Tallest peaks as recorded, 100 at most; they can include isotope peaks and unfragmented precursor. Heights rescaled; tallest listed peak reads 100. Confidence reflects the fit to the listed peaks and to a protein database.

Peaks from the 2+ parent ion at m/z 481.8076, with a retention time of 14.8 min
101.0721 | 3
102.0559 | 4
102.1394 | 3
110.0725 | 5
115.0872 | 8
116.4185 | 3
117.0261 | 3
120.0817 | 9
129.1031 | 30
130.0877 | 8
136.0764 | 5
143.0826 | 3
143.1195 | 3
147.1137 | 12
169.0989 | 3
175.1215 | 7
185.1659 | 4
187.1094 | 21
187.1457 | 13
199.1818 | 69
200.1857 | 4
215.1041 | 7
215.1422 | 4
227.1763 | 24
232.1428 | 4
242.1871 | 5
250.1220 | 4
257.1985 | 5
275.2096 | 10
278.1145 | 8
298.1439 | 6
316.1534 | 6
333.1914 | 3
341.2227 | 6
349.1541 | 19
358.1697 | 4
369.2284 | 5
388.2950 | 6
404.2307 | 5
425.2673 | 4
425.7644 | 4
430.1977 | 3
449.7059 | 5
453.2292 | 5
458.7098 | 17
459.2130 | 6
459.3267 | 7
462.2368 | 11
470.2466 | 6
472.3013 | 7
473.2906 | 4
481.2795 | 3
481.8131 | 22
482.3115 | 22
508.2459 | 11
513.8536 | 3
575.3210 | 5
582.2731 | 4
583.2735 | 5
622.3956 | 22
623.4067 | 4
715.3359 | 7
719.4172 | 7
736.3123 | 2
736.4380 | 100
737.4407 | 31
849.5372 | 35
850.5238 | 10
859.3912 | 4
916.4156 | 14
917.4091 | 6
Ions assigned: 129.1031 y1-H2O, 130.0877 y1-NH3, 136.0764 Imm-Y, 147.1137 y1, 199.1818 a2, 200.1857 a2 isotope, 227.1763 b2, 242.1871 LK internal, 250.1220 NY-CO internal, 257.1985 y2-H2O, 275.2096 y2, 278.1145 NY internal, 341.2227 b3, 349.1541 NYA internal, 388.2950 y3, 425.2673 y7++, 459.3267 y4, 462.2368 LNYA internal, 473.2906 p-NH3++, 575.3210 b5, 622.3956 y5, 719.4172 y6-NH3, 736.4380 y6, 737.4407 y6 isotope
Match: LLNYALKK
ID confidence: 99%
Other possibilities: -
Mods: none
Chemical formula: C46H79N11O11
Theoretical neutral mass: 961.5961 Da
Matched intensity: 54%
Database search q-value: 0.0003
Stretches of unproven order: none

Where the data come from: Conditions of this sample: material: cells; genotype: wild type; treatment: electron donor: ethanol; dose: 20 mM; medium: sulfate basal medium with cobalt and vitamin B12; time: mid-exponential phase. Enzymatic digestion was performed using trypsin. Instrument: Orbitrap Exploris 480; fragmentation: HCD.